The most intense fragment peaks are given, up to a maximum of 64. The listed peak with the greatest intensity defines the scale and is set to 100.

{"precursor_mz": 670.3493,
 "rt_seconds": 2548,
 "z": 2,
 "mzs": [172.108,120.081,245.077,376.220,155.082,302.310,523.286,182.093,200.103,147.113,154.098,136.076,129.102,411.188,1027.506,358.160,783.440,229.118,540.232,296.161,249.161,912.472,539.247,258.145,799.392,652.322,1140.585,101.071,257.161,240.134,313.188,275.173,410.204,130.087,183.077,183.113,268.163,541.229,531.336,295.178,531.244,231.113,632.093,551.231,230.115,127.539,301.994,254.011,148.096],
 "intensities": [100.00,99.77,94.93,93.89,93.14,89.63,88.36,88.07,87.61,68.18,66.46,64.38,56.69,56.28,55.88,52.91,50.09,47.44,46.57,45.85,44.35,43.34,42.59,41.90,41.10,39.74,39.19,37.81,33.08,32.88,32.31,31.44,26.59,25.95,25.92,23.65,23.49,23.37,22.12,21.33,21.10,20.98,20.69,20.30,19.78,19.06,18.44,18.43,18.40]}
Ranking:
1) QALDEIFFTQK, confident
Mods: none
Theoretical neutral mass: 1338.6820 Da
Intensity explained: 72%
Bond coverage: 8 of 10
Protein: 4-hydroxy-tetrahydrodipicolinate synthase (G6F51_004672, A0A9P6YF02)
Location: 285-295
Species: Rhizopus oryzae
Order taken from the database: Q1-A2, I6-F7
What each peak is: 101.071 = a(1), 120.081 = imm(F), 129.102 = y(1)-H2O, 130.087 = y(1)-NH3, 147.113 = y(1), 172.108 = a(2), 182.093 = b(2)-H2O, 183.077 = b(2)-NH3, 200.103 = b(2), 229.118 = LD internal, 230.115 = TQ internal, 245.077 = DE internal, 257.161 = y(2)-H2O, 258.145 = y(2)-NH3, 275.173 = y(2), 295.178 = b(3)-H2O, 296.161 = b(3)-NH3, 313.188 = b(3), 358.160 = LDE internal, 376.220 = y(3), 410.204 = b(4)-H2O, 411.188 = b(4)-NH3, 523.286 = y(4), 539.247 = b(5)-H2O, 540.232 = b(5)-NH3, 652.322 = b(6)-H2O, 783.440 = y(6), 799.392 = b(7)-H2O, 912.472 = y(7), 1027.506 = y(8), 1140.585 = y(9)

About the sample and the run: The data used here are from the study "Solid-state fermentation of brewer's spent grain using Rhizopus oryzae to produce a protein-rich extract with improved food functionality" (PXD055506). Species in the dataset: Hordeum vulgare and Rhizopus arrhizus. The peptides result from digestion with trypsin. MS/MS on Q Exactive HF, fragmentation by HCD.